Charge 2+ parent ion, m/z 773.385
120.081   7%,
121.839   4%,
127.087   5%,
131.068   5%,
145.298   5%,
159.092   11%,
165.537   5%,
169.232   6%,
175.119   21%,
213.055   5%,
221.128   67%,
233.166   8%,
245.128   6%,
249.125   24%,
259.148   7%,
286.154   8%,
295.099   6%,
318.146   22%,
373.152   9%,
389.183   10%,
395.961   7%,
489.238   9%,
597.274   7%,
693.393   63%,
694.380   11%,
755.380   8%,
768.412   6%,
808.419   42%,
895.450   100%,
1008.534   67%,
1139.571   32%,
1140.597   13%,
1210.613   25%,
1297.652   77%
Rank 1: TFSAMLSN[+0.9840]LLYER 98%
Mods: deamidation on N8 | Cleavages seen: 8 of 12 | Neutral mass: 1544.755 Da | Residues the ladder does not order: T1-F2, L9-E12
Fragment ions: imm F = 120.081, y1 = 175.119, a2 = 221.128, b2 = 249.125, y2-H2O = 286.154, b3-H2O = 318.146, b4-H2O = 389.183, y5 = 693.393, y6 = 808.419, y7 = 895.450, y8 = 1008.534, y9 = 1139.571, y10 = 1210.613, y11 = 1297.652

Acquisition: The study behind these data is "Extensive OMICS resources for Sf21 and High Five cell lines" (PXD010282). The study's record names Spodoptera frugiperda and Trichoplusia ni. Experimental condition: strain: High Five; material: cells; extract: tryptic peptides, high pH reversed-phase prefractionated; method: MaxQuant Andromeda peak list, HCD FTMS. Peptides were generated by digestion with trypsin. Charge deconvolution was applied to those fragments whose charge was readable.